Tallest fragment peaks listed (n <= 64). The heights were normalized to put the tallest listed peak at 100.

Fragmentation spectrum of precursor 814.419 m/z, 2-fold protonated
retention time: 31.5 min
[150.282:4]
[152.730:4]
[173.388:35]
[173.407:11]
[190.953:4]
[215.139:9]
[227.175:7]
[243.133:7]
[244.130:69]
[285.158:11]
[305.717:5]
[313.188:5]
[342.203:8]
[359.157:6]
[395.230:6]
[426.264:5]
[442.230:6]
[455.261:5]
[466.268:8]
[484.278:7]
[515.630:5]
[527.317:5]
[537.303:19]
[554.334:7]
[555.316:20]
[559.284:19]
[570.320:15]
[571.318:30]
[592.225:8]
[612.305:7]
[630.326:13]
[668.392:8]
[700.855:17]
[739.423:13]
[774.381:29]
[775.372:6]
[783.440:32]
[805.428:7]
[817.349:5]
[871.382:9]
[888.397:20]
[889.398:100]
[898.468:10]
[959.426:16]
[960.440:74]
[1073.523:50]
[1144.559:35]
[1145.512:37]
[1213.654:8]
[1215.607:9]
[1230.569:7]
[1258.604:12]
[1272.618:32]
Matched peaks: 215.139 = a2, 227.175 = internal LL, 243.133 = b2, 313.188 = internal LGAA, 395.230 = b4-H2O, 466.268 = b5-H2O, 484.278 = b5, 527.317 = a6, 537.303 = b6-H2O, 555.316 = b6, 559.284 = y5, 612.305 = y6-H2O, 630.326 = y6, 668.392 = b7, 739.423 = b8, 774.381 = y8, 805.428 = parent-H2O++, 871.382 = y9-H2O, 889.398 = y9, 960.440 = y10, 1073.523 = y11, 1144.559 = y12, 1215.607 = y13, 1272.618 = y14
Hits:
* ELLGAALADGSAPSAQ[Deamidated]R (strong, 90%)
Modified residues: deamidation on Q16
Calculated mass: 1626.8213 Da
Share of listed intensity explained: 55%
Cleavages seen: 10 of 16
Organism: Ferrimicrobium acidiphilum

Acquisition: Taxon: Ferrimicrobium acidiphilum DSM 19497. The study asks which respiratory proteins let the acidophilic actinobacterium Ferrimicrobium acidiphilum oxidise extracellular ferrous iron, combining in situ absorbance kinetics on intact cells with genomic and proteomic analysis. For the proteome, a single cell pellet was digested and fractionated offline into 12 fractions, each analysed by LC-MS/MS. The sample: run type: fraction series; strain: DSM 19497; material: cells; fraction: basic reverse phase fraction 07. Proteolytic enzyme: trypsin. Run on Orbitrap Fusion, fragmented with HCD.